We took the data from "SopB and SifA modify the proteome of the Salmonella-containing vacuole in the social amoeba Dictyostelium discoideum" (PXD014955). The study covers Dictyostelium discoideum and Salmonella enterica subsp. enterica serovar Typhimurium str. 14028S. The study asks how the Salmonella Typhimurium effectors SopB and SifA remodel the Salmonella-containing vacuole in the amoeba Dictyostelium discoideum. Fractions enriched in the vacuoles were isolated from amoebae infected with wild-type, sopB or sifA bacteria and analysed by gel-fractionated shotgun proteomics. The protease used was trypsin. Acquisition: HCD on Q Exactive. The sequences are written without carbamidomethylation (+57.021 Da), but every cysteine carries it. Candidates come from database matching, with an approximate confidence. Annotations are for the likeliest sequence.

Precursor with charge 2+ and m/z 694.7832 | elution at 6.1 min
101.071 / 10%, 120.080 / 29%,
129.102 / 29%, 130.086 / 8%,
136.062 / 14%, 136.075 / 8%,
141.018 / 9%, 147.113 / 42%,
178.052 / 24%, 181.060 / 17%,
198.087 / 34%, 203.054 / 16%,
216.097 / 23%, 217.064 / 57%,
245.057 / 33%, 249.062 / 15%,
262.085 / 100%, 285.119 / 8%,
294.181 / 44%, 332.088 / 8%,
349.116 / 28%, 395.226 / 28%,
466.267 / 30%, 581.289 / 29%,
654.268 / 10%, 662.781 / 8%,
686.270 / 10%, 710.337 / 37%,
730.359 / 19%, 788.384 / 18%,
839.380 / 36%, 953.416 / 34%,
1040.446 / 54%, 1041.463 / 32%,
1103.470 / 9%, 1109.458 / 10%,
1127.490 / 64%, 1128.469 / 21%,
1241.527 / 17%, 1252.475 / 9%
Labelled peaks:
ion	m/z
Imm-F	120.080
y(1)-H2O+	129.102
y(1)-NH3+	130.086
y(1)+	147.113
b(2)-CH4SO+	198.087
b(2)-NH3+	245.057
b(2)+	262.085
b(3)-CH4SO+	285.119
y(2)+	294.181
b(3)-NH3+	332.088
b(3)+	349.116
y(3)+	395.226
y(4)+	466.267
y(5)+	581.289
precursor-CH4SO++	662.781
precursor-NH3++	686.270
y(6)+	710.337
y(7)+	839.380
y(8)+	953.416
y(9)+	1040.446
y(10)-H2O+	1109.458
y(10)+	1127.490
y(11)+	1241.527
Potential peptides:
  M(+15.99)NSSNEEDATFK (0.99)
PTMs: oxidation on M1
Formula: C55H85N15O25S
Monoisotopic mass: 1387.5562 Da
Precursor mass error: -3.1 ppm
Share of listed intensity explained: 70%
Bond coverage: 11 of 11
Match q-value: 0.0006
Protein match: von Willebrand factor A domain-containing protein DDB_G0286969 (DDB_G0286969, C7G046)
Residues: 50-61
Precursor neutral mass: 1387.552 Da
Residues the ladder does not order: none